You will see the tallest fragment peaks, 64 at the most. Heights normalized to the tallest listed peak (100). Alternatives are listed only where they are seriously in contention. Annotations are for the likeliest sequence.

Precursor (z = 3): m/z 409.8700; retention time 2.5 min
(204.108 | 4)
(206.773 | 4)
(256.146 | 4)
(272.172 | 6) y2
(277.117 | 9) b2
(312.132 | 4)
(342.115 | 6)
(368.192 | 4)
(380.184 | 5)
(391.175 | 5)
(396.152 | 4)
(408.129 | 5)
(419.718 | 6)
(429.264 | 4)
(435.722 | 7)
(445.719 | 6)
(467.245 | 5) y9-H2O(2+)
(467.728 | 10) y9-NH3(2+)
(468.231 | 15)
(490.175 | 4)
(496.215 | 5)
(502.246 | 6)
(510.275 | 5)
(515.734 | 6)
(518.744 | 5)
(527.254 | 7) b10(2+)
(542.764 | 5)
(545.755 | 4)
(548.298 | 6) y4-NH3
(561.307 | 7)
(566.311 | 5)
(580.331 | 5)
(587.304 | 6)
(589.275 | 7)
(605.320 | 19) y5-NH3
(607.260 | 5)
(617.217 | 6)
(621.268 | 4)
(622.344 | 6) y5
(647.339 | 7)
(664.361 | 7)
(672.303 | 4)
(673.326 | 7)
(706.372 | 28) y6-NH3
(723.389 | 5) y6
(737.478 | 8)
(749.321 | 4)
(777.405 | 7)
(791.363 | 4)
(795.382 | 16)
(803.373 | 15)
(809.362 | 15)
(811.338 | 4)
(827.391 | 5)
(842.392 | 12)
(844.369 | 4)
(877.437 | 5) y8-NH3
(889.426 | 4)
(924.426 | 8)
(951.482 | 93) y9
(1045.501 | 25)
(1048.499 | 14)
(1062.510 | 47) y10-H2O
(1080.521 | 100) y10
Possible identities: {"FEGGNTGHRPR": 0.98}
Modifications: none
Chemical formula: C51H78N20O16
Error: -1.9 ppm
Explained intensity: 51%
Bond coverage: 6 of 10
Order not fixed by the main ion series: G3-N5, G7-R9

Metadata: Digestion: trypsin. Acquisition was done on timsTOF Pro.